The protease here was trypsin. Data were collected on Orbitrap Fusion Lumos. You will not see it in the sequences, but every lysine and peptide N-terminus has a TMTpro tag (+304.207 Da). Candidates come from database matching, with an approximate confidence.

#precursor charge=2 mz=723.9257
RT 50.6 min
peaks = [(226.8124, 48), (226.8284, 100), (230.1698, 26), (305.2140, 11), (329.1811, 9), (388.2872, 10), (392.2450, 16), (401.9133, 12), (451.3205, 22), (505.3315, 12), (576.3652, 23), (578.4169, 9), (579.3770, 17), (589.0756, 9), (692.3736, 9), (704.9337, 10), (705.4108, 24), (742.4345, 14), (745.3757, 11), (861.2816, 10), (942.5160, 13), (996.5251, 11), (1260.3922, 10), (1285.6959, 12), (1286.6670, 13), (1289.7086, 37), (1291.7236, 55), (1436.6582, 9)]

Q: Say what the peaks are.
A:
451.3205  y1
579.3770  y2
742.4345  y3
942.5160  y5
392.2450  b1
505.3315  b2
576.3652  b3
705.4108  b4
996.5251  b6
305.2140  cleaved tag

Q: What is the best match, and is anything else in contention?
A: SIAEYQK
Probability: 99%

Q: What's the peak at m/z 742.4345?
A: Ion: y3. m/z: 742.4345. Corresponds to the last 3 residues (YQK), charge 1+.

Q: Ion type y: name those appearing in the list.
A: y1, y2, y3 and y5.